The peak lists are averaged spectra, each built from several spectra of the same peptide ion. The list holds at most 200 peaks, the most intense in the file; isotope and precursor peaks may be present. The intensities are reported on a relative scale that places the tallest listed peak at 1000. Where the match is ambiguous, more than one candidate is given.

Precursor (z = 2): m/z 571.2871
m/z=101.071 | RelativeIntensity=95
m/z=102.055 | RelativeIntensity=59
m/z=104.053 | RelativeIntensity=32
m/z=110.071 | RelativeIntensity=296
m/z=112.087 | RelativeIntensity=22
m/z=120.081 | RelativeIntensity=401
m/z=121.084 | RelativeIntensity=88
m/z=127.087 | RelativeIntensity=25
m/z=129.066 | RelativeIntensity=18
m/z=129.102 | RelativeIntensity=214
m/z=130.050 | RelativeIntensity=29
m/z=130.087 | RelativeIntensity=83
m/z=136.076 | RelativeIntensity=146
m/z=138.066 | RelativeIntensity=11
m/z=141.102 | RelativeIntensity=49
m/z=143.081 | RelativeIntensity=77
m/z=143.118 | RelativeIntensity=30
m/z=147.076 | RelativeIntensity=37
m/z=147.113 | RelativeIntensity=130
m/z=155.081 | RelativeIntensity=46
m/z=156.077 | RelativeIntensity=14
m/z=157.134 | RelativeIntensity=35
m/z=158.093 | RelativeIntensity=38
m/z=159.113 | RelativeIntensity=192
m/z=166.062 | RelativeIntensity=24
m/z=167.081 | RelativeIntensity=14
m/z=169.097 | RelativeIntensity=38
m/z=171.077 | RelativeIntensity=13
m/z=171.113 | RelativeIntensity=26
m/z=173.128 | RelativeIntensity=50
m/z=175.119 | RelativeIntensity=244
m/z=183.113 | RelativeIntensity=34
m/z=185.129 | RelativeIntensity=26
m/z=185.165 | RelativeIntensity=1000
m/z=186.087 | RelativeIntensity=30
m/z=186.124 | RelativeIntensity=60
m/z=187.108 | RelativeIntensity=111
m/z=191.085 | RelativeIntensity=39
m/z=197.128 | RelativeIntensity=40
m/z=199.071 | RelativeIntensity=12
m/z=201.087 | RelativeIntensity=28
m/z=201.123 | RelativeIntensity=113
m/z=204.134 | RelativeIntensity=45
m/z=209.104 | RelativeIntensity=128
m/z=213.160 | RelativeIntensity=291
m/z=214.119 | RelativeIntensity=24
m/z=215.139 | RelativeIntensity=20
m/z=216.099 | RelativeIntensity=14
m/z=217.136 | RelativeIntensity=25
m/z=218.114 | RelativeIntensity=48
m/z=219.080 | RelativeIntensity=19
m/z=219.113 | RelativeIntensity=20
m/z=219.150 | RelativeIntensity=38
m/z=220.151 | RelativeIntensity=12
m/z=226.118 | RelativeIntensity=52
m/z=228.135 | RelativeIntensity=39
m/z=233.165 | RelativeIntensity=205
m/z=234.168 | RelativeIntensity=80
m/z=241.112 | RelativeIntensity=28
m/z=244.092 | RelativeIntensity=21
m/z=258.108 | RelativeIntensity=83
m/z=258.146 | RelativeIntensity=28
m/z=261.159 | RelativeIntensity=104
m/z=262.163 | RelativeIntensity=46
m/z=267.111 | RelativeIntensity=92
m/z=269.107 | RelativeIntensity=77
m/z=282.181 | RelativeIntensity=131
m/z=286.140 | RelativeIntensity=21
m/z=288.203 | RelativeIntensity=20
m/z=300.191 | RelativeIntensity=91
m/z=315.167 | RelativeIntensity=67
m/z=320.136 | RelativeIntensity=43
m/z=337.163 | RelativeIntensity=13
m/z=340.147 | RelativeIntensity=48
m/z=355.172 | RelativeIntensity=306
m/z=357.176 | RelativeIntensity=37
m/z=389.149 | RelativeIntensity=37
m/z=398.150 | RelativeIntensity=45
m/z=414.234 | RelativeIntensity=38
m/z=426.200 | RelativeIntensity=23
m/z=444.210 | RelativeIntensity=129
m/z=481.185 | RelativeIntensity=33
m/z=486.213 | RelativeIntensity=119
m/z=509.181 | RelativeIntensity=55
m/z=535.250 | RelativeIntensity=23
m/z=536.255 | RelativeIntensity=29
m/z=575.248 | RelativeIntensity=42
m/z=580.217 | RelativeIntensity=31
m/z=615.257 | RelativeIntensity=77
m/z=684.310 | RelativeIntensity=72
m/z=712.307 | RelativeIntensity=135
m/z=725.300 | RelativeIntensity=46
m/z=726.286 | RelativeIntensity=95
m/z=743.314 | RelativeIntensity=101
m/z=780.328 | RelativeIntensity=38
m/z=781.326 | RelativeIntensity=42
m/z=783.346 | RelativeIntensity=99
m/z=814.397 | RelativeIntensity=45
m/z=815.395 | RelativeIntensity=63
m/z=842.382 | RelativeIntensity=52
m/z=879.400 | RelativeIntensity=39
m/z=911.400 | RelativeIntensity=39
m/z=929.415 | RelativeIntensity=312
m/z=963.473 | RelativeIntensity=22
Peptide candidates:
1) VISVQEMHAQ	0.99
Mods: none | Molecular formula: C48H80N14O16S | Theoretical neutral mass: 1140.5597 Da | Species: Escherichia coli
Peak annotations:
101.071,Imm-Q
102.055,Imm-E
104.053,Imm-M
110.071,Imm-H
129.066,y1-H2O
130.050,y1-NH3
147.076,y1
185.165,a2
201.087,y2-NH3
213.160,b2
218.114,y2
282.181,b3-H2O
300.191,b3
315.167,int(SVQ)
337.163,y3-H2O
340.147,int(MHA)
355.172,y3
357.176,int(VQE)
389.149,int(QEM)
398.150,int(EMH)
444.210,int(SVQE)
486.213,y4
615.257,y5
725.300,y6-H2O
726.286,y6-NH3
743.314,y6
842.382,y7
911.400,y8-H2O
929.415,y8

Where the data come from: Sample from Escherichia coli. Fragmentation = HCD.